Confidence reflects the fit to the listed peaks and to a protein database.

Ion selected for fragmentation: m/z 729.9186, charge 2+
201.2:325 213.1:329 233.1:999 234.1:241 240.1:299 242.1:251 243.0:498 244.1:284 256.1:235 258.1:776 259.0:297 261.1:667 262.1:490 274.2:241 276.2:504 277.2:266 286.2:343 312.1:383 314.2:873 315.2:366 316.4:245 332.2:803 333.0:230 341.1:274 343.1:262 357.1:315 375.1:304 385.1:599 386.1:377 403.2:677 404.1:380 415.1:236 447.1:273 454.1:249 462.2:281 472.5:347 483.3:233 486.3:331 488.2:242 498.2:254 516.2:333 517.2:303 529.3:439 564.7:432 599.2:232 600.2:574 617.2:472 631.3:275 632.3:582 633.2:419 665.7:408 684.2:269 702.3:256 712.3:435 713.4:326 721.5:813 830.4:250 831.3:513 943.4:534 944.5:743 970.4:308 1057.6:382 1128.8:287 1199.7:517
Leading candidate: EMAAILK[Butyryl]GLSVEK (confidence 0.30) or something unlisted (confidence 0.70)
Precursor neutral mass: 1457.823 Da
Marked peaks: 233.1 is a2; 332.2 is b3; 403.2 is b4; 261.1 is b2; 632.3 is y6; 276.2 is y2; 243.0 is b2-H2O; 665.7 is y12^2; 472.5 is y8^2; 516.2 is b5; 375.1 is y3 or a4; 462.2 is y4; 498.2 is b5-H2O; 830.4 is y7; 488.2 is a5

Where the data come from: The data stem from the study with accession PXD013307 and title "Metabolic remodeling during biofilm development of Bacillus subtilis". Source organism: Bacillus subtilis subsp. subtilis NCIB 3610 = ATCC 6051 = DSM 10. Experimental condition: strain: NCIB 3610; material: pellicle biofilm cells; time: 28 h. Protease for the digest: trypsin. Fragmentation method: HCD. Fragment m/z values are accurate only to about 0.5.